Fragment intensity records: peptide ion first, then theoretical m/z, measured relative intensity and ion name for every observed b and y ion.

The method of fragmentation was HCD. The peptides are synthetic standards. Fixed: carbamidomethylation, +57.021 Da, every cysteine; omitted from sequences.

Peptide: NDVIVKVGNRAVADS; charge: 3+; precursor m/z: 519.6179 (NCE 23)
106.050	15	y1+
221.077	8	y2+
230.077	45	b2+
292.114	2	y3+
329.146	32	b3+
391.182	1	y4+
442.230	5	b4+
470.267	1	b9++
508.778	10	y10++
541.298	1	b5+
548.317	1	b10++
558.312	33	y11++
583.836	1	b11++
614.854	100	y12++
633.370	4	b12++
664.388	72	y13++
668.888	6	b13++
669.393	6	b6+
721.902	14	y14++
726.402	21	b14++
732.363	1	y7+
789.385	4	y8+
888.453	3	y9+
1016.548	1	y10+

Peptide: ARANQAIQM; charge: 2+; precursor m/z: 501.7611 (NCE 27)
150.058	20	y1+
271.146	7	b5++
278.117	24	y2+
306.664	27	b6++
363.206	7	b7++
391.201	3	y3+
413.226	3	b4+
541.284	14	b5+
612.321	63	b6+
725.405	100	b7+
853.464	22	b8+

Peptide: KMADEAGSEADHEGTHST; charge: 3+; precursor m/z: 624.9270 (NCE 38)
104.052	78	imm(M)
120.066	68	y1+
207.098	100	y2+
260.143	69	b2+
331.180	44	b3+
344.156	89	y3+
384.667	40	y7++
395.674	8	b8++
445.204	12	y4+
446.207	69	b4+
477.699	15	y9++
502.226	81	y5+
542.221	12	y10++
575.249	54	b5+
585.737	15	y11++
614.247	63	y12++
621.756	44	b12++
631.268	90	y6+
646.286	46	b6+
649.766	33	y13++
686.278	55	b13++
703.308	49	b7+
714.287	14	y14++
714.788	76	b14++
765.312	47	b15++
768.327	100	y7+
790.340	41	b8+
807.319	25	y16++
883.354	61	y8+
919.383	40	b9+
954.391	57	y9+
990.420	16	b10+
1083.434	24	y10+
1105.447	69	b11+
1170.466	32	y11+
1227.487	75	y12+
1242.505	14	b12+
1298.524	30	y13+

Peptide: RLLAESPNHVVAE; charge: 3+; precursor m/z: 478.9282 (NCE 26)
148.060	58	y1+
219.098	37	y2+
270.192	1	b2+
292.182	1	b5++
335.698	1	b6++
383.198	4	y7++
383.277	5	b3+
426.714	1	y8++
454.314	11	b4+
509.775	100	b9++
554.293	1	y5+
559.309	96	b10++
583.356	24	b5+
608.844	81	b11++
644.362	34	b12++
668.336	2	y6+
670.388	10	b6+
765.389	8	y7+
852.421	2	y8+
881.484	14	b8+
1018.543	3	b9+

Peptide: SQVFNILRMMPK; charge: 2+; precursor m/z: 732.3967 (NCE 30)
147.113	12	y1+
216.098	83	b2+
244.166	100	y2+
315.166	30	b3+
375.206	8	y3+
462.235	2	b4+
479.777	38	b8++
506.247	3	y4+
575.317	7	y9++
624.851	23	y10++
662.348	10	y5+
689.362	3	b6+
775.432	24	y6+
888.516	14	y7+
958.547	14	b8+
1002.559	26	y8+
1089.587	17	b9+
1149.627	54	y9+
1220.628	94	b10+
1248.696	29	y10+

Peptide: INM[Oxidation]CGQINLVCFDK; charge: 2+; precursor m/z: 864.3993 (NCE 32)
147.113	11	y1+
228.134	32	b2+
262.140	23	y2+
375.170	21	b3+
409.208	27	y3+
535.200	3	b4+
569.239	100	y4+
592.222	3	b5+
668.307	36	y5+
677.318	1	y11++
720.280	9	b6+
750.836	4	y12++
781.391	16	y6+
807.857	1	y13++
833.364	6	b7+
895.434	41	y7+
947.407	3	b8+
1008.518	26	y8+
1060.491	3	b9+
1136.577	6	y9+
1159.560	1	b10+
1193.598	25	y10+
1353.629	18	y11+
1500.664	2	y12+

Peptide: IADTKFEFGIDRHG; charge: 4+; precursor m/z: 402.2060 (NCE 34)
185.103	6	y3++
185.128	17	b2+
213.098	24	y2+
242.617	5	y4++
299.159	12	y5++
300.155	2	b3+
327.670	19	y6++
369.199	42	y3+
401.203	21	b4+
401.204	21	y7++
402.540	2	y10+++
436.223	5	y11+++
465.725	4	y8++
484.226	92	y4+
539.259	15	y9++
597.310	30	y5+
603.307	13	y10++
653.831	6	y11++
654.332	100	y6+
711.344	2	y12++
801.400	47	y7+
930.443	26	y8+
1077.511	29	y9+

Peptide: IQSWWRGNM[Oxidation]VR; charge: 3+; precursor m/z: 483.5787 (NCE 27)
175.119	2	y1+
242.150	10	b2+
274.187	1	y2+
329.182	1	b3+
374.698	2	y6++
421.223	1	y3+
467.737	5	y7++
515.261	1	b4+
560.777	8	y8++
592.287	1	y5+
604.293	100	y9++
668.322	48	y10++

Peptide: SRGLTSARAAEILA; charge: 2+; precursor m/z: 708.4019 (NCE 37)
203.139	37	y2+
244.140	25	b2+
415.236	27	b8++
450.754	14	b9++
550.794	100	b11++
607.336	30	b12++
663.878	28	b13++
901.510	17	y9+
1002.558	26	y10+
1172.663	71	y12+

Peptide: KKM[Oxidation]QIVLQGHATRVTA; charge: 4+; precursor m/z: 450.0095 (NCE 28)
129.102	15	b2++
266.649	2	b4++
274.164	1	y5++
323.191	9	b5++
351.865	2	y10+++
372.725	8	b6++
378.212	11	y7++
384.888	12	y11+++
393.894	13	b10+++
406.722	10	y8++
417.573	2	b11+++
429.267	1	b7++
470.752	22	y9++
514.280	2	y14+++
521.807	3	b9++
527.294	100	y10++
532.291	8	b4+
536.312	2	b14+++
547.320	15	y5+
556.979	17	y15+++
569.994	1	b15+++
576.828	89	y11++
618.357	27	y6+
633.370	7	y12++
645.375	3	b5+
755.416	2	y7+
812.437	8	y8+
940.496	2	y9+

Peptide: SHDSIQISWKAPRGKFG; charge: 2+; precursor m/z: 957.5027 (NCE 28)
225.098	42	b2+
340.125	32	b3+
427.157	22	b4+
540.241	24	b5+
661.378	56	y6+
668.300	52	b6+
732.415	49	y7+
781.384	37	b7+
787.944	24	y14++
845.457	30	y15++
846.452	27	b15++
860.510	36	y8+
913.987	18	y16++
1046.589	22	y9+
1133.621	100	y10+
1246.705	34	y11+
1253.627	20	b11+
1374.764	44	y12+
1487.848	21	y13+
1574.880	18	y14+